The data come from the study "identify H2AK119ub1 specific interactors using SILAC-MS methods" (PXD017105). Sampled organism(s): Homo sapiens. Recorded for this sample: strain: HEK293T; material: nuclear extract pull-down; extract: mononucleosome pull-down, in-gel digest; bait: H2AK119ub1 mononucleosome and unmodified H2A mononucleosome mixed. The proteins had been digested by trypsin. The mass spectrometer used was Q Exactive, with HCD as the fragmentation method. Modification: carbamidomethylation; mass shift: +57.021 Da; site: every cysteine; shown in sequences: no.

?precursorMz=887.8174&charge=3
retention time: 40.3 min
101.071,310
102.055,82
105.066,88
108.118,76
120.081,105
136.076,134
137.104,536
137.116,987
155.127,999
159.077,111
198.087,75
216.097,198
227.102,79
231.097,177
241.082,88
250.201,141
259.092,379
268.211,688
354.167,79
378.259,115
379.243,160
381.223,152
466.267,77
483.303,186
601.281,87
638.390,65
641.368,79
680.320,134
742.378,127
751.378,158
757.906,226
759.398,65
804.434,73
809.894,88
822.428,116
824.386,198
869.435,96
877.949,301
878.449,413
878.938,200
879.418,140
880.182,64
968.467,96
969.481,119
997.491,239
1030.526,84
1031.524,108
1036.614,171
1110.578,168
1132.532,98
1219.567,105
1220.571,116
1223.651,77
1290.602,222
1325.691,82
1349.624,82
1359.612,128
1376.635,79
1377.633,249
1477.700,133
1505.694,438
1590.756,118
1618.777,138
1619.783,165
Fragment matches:
y1 155.127
y1-H2O 137.116
b9 997.491
y9 1036.614
b10 1110.578
y3 381.223
b2 250.201
Imm-E 102.055
y12 1325.691
b11 1223.651
b4 466.267
ID: K(+8)LSETEDSVIIIDSSPTALK(+8)HPEK(+8)
Assignment confidence: very likely, 90%
Close rivals: none found
PTMs: a heavy SILAC label on K1, a heavy SILAC label on K20 and a heavy SILAC label on K24
Precursor mass error: -1.2 ppm
Bond coverage: 9 of 23
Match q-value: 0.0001
From protein: ATPase family AAA domain-containing protein 5 (ATAD5, Q96QE3)
Position in protein: 742-765
Species: Homo sapiens
Precursor neutral mass: 2660.430 Da